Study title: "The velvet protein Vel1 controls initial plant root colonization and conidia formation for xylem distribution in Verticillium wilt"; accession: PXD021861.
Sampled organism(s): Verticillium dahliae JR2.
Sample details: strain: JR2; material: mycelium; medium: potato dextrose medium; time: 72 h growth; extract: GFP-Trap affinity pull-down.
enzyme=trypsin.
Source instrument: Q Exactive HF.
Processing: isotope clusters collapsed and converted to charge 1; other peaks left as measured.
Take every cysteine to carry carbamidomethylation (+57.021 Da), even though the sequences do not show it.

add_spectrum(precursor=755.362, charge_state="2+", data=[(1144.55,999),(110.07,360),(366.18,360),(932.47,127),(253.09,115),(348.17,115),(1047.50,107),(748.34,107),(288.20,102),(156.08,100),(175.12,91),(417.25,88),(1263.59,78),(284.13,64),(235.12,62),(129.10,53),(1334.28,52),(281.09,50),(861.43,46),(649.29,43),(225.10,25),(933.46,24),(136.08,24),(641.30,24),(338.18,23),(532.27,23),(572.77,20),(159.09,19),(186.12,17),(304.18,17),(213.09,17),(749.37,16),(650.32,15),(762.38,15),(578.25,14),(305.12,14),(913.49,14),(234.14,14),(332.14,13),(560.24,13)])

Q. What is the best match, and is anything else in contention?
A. {"IDHPDAISEDELR": "almost certain"}

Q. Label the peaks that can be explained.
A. y1 +R (175.12); y2 +L (288.20); y3 +E (417.25); y4 +D (532.27); y6 +SE (748.34); y7 +I (861.43); y8 +A (932.47); y9 +D (1047.50); y10 +P (1144.55); y10²⁺ (572.77); y11²⁺ +H (641.30); b3 +IDH (366.18); b5 +PD (578.25); b6 +A (649.29); b7 +I (762.38); y11-H2O (1263.59); b3-H2O (348.17); b5-H2O (560.24); a3 (338.18); internal PD (213.09); internal DH-CO (225.10); internal HP (235.12); internal DH (253.09); internal PDA (284.13); imm(H) (110.07)

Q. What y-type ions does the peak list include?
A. y1, y2, y3, y4, y6, y7, y8, y9, y10 and y11.

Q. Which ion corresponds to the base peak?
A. The signal at m/z 1144.55 is annotated y10: the last 10 residues (PDAISEDELR), charge 1+.